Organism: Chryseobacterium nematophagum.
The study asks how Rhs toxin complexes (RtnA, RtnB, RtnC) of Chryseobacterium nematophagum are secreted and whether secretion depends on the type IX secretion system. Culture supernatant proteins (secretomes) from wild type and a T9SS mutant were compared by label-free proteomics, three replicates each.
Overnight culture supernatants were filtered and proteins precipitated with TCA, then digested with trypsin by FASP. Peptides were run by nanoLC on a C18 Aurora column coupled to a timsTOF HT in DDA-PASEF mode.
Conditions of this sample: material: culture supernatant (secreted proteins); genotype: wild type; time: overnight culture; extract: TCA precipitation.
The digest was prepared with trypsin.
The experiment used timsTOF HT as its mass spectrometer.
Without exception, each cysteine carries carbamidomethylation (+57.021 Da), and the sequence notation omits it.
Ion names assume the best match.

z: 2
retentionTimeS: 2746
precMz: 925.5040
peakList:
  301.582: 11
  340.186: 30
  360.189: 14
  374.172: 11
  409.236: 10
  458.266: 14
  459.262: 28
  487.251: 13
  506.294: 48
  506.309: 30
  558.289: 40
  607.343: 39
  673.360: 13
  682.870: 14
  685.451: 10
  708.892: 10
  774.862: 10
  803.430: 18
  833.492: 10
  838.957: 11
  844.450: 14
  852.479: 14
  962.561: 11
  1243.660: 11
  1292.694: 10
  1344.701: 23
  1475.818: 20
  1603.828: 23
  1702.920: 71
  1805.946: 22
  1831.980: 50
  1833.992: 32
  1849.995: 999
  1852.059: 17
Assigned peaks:
  506.29 y4
  607.34 y5
  962.56 y8
  1292.69 y11
  803.43 y14++
  1702.92 y15
  374.17 b3
  487.25 b4
  558.29 b5
  1243.66 b11
  1344.70 b12
  673.36 y12-H2O++
  459.26 a4
  1850.00 parent
Candidate peptides:
#1 FPELASDKQ(+0.98)LLTPYVK (95%)
Formula: C87H136N18O26
Theoretical neutral mass: 1848.9873 Da
Explained intensity: 78%
Cleavages seen: 8 of 15